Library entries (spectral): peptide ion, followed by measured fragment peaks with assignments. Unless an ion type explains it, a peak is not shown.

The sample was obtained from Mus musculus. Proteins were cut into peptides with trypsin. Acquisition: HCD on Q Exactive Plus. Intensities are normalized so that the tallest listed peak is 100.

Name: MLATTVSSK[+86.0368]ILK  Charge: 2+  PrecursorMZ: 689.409
(104.053,21)[imm M]  (129.103,12)[y1-18]  (130.087,9)[y1-17]  (145.097,3)[int AT-28]  (147.113,15)[y1]
(157.133,3)[int LA-28]  (173.092,4)[int AT]  (173.129,3)[int TV-28]  (185.129,3)[int LA]  (201.124,3)[int TV]
(217.137,100)[a2]  (245.133,38)[b2]  (260.197,8)[y2]  (284.162,3)[int SK[+86.0368]-18]  (302.173,4)[int SK[+86.0368]]
(316.169,12)[b3]  (373.282,8)[y3]  (389.205,13)[int SSK[+86.0368]]  (415.258,4)[int SK[+86.0368]I]  (502.287,6)[int SSK[+86.0368]I]
(587.419,4)[y4]  (674.450,8)[y5]  (761.481,30)[y6]  (860.550,19)[y7]  (961.598,19)[y8]
(1062.644,16)[y9]  (1115.676,4)[y10-18]  (1133.683,24)[y10]  (1246.775,3)[y11]
Confidence in the match: 90%

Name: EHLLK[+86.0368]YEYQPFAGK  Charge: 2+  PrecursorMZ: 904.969
(110.072,21)[imm H]  (120.080,14)[imm F]  (129.103,23)[y1-18]  (130.087,10)[y1-17]  (136.076,30)[imm Y]
(147.113,16)[y1]  (204.134,27)[y2]  (217.133,20)[int PF-28]  (245.129,15)[int PF]  (249.098,54)[b2-18]
(267.109,100)[b2]  (275.172,29)[y3]  (293.114,10)[int YE]  (316.166,12)[int PFA]  (328.224,8)[int LK[+86.0368]]
(362.183,30)[b3-18]  (380.193,83)[b3]  (422.241,10)[y4]  (441.308,8)[int LLK[+86.0368]]  (475.267,12)[b4-18]
(493.278,15)[b4]  (507.245,11)[int K[+86.0368]YE]  (519.295,86)[y5]  (630.328,15)[y6-17]  (707.411,17)[b5]
(810.420,7)[y7]  (870.476,17)[b6]  (999.519,17)[b7]  (1102.516,10)[y9]  (1162.572,10)[b8]
(1290.649,10)[b9]  (1316.662,9)[y10]
Confidence in the match: 90%

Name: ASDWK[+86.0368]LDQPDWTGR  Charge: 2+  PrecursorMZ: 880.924
(131.082,4)[a2]  (158.093,7)[y1-17]  (159.077,6)[b2]  (159.092,80)[imm W]  (175.119,17)[y1]
(213.087,6)[int PD]  (226.118,14)[int QP]  (232.141,18)[y2]  (256.093,16)[b3-18]  (274.101,12)[b3]
(300.230,11)[int K[+86.0368]L-28]  (302.114,8)[int DW]  (328.222,5)[int K[+86.0368]L]  (333.187,18)[y3]  (401.220,14)[int WK[+86.0368]]
(432.188,20)[a4]  (460.182,11)[b4]  (502.247,5)[y4-17]  (516.245,13)[int DWK[+86.0368]]  (519.269,66)[y4]
(634.298,10)[y5]  (656.309,8)[b5-18]  (674.317,13)[b5]  (714.323,7)[y6-17]  (731.350,98)[y6]
(841.401,12)[y7-18]  (842.385,32)[y7-17]  (859.408,66)[y7]  (957.414,5)[y8-17]  (974.435,82)[y8]
(1069.507,5)[y9-18]  (1070.494,4)[y9-17]  (1087.520,100)[y9]  (1301.657,29)[y10]
Confidence in the match: 90%

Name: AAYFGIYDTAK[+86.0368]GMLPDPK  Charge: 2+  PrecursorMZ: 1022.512
(120.081,13)[imm F]  (129.102,8)[y1-18]  (136.076,100)[imm Y]  (143.082,4)[b2]  (147.113,7)[y1]
(205.098,4)[int FG]  (211.144,9)[int LP]  (213.086,5)[int PD]  (226.155,11)[y2-18]  (235.108,3)[int AY]
(244.166,99)[y2]  (245.131,3)[int ML]  (283.145,16)[int YF-28]  (302.154,4)[int GML]  (306.145,22)[b3]
(311.140,10)[int YF]  (318.184,4)[int FGI]  (343.201,6)[int AK[+86.0368]G]  (368.162,15)[int YFG]  (387.225,4)[int TAK[+86.0368]]
(403.203,8)[int K[+86.0368]GM]  (439.199,8)[int AYFG]  (456.246,38)[y4]  (502.254,4)[int DTAK[+86.0368]]  (510.235,9)[b5]
(569.332,18)[y5]  (700.376,4)[y6]  (757.395,20)[y7]  (971.525,6)[y8]  (1042.568,5)[y9]
(1143.620,7)[y10]  (1258.646,8)[y11]  (1421.693,9)[y12]
Confidence in the match: 90%